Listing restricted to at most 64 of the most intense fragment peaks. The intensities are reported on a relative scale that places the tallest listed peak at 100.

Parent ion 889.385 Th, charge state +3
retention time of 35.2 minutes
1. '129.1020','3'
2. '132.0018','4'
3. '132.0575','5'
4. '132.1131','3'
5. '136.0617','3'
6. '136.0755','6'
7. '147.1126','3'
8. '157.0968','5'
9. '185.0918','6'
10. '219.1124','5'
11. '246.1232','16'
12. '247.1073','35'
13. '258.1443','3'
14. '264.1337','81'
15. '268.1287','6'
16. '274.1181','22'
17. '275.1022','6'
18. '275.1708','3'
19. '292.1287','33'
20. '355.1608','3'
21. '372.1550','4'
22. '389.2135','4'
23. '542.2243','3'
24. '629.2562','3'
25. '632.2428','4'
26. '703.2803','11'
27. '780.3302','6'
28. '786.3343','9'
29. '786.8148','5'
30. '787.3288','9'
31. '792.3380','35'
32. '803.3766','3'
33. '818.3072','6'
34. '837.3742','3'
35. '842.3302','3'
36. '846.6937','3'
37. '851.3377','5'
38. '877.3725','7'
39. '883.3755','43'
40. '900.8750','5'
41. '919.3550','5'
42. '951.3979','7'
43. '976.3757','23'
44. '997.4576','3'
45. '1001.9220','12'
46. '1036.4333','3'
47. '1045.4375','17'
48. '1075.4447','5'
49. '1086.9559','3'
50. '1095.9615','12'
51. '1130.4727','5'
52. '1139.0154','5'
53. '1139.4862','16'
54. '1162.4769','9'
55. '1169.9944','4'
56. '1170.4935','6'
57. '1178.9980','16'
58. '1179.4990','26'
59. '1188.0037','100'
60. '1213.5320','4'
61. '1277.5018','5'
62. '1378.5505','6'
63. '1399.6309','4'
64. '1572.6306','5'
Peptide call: QYPSTSTTVEGHTDSVGTDAY[Phospho]NQK (prob. 99%)
Mods: phosphorylation on Y21 | Formula: C108H165N30O47P | Monoisotopic mass: 2665.1181 Da | Bonds covered: 22 of 23 | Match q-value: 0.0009 | From protein: Outer membrane porin F (oprF, P13794) | Protein's organism: Pseudomonas aeruginosa | Residues whose order the peaks leave open: G11-H12
Ion assignments: 147.11 y1, 275.17 y2, 389.21 y3, 632.24 y4, 703.28 y5, 818.31 y6, 919.36 y7, 976.38 y8, 1075.44 y9, 1162.48 y10, 1277.50 y11, 1378.55 y12, 1572.63 y14, 786.81 y14^2, 851.34 y15^2, 900.88 y16^2, 951.40 y17^2, 1001.92 y18^2, 1045.44 y19^2, 1095.96 y20^2, 1139.49 y21^2, 1188.00 y22^2, 792.34 y22^3, 846.69 y23^3, 292.13 b2, 129.10 y1-18, 258.14 y2-17, 842.33 y15-18^2, 1036.43 y19-18^2, 1086.96 y20-18^2, 1179.00 y22-18^2, 1179.50 y22-17^2, 274.12 b2-18, 275.10 b2-17, 372.16 b3-17, 837.37 b16-17^2, 264.13 a2, 883.38 precursor-18^3, 157.10 int. VG, 185.09 int. PS, 136.08 imm. Y

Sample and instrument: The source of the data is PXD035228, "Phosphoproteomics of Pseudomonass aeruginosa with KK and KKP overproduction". organism=Pseudomonas aeruginosa PAO1. LB cultures with L-arabinose induction; urea lysis, trypsin digestion, reduction/alkylation, phosphopeptide enrichment; nano-LC (EASY-nLC 1000, 15 cm C18) with data-dependent MS/MS on Q Exactive Plus/HF; MaxQuant search. Sample conditions: strain: PAO1; genotype: overexpression of pfkA-pfkB-pfpC (KKP) from pHERD20T; treatment: L-arabinose induction; medium: LB with ampicillin. Peptides were produced with trypsin as the protease. Acquired on Q Exactive HF with HCD.